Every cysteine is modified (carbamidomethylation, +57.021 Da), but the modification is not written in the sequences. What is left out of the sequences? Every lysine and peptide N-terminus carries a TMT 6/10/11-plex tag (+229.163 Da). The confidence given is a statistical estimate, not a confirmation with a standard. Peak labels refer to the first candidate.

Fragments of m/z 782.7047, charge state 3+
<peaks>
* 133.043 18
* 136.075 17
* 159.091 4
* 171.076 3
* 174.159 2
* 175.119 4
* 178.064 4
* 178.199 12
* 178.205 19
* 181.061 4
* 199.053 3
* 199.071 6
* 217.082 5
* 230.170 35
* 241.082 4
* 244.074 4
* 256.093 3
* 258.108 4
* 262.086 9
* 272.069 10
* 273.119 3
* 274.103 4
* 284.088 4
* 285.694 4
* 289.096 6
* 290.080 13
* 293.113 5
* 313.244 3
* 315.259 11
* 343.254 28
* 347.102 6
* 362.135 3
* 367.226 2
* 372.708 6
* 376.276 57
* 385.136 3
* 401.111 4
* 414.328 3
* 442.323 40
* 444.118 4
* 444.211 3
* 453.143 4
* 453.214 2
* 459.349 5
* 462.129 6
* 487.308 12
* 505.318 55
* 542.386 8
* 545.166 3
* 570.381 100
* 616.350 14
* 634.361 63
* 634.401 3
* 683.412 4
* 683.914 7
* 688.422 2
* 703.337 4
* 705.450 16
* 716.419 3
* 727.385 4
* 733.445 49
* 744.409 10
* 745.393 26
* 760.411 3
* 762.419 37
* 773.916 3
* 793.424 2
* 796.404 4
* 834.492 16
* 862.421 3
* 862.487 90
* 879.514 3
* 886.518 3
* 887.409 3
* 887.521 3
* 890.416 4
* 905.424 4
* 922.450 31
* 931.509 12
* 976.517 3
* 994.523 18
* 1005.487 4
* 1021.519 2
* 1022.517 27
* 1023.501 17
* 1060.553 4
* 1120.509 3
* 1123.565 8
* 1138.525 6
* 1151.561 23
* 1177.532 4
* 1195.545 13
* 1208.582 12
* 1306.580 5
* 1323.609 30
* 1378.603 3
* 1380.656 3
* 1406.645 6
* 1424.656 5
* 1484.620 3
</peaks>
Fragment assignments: y1 376.276; y2 505.318; y3 634.361; y4 762.419; y5 922.450; y6 1023.501; y7 1138.525; y8 1195.545; y10 1484.620; b1 343.254; b2 442.323; b3 570.381; b4 733.445; b5 862.487; b6 1022.517; b7 1151.561; b8 1208.582; b9 1323.609; b10 1424.656; y2-H2O 487.308; y3-H2O 616.350; y4-H2O 744.409; y4-NH3 745.393; y4-H2O++ 372.708; y5-NH3 905.424; y5-NH3++ 453.214; y7-H2O 1120.509; y8-H2O 1177.532; b4-NH3 716.419; b6-NH3 1005.487; b9-NH3 1306.580; b10-H2O 1406.645; a1 315.259; a2 414.328; a3 542.386; a4 705.450; a5 834.492; a6 994.523; a7 1123.565; internal DT-H2O 199.071; internal DT 217.082; internal TC-H2O 244.074; internal GDT-H2O 256.093; internal QE 258.108; internal TC 262.086; internal EC-H2O 272.069; internal GDT 274.103; internal CQ 289.096; internal EC 290.080; internal YE 293.113; internal CEG 347.102; internal YEC 453.143; internal CEGD 462.129; imm. C(cam) 133.043; imm. Y 136.075; whole tag 230.170
Best hit: IVQYECEGDTCQEEK
Confidence: almost certain
Modifications: only the fixed ones; Calculated mass: 2345.0921 Da; Mass error: +0.1 ppm; Share of listed intensity explained: 85%; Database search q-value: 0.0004; Protein's organism: Mus musculus; Precursor neutral mass: 2345.092 Da

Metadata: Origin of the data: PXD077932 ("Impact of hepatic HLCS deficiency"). The sample comes from Mus musculus. Sample conditions: run type: fraction series; material: liver; genotype: Hlcs floxed; time: 24 h fasted; tmt mix: eGFP-injected control and iCre-injected Hlcs liver knockout; fraction: 19. The protein sample was treated with trypsin for digestion. Which instrument and fragmentation? Orbitrap Fusion Lumos and HCD.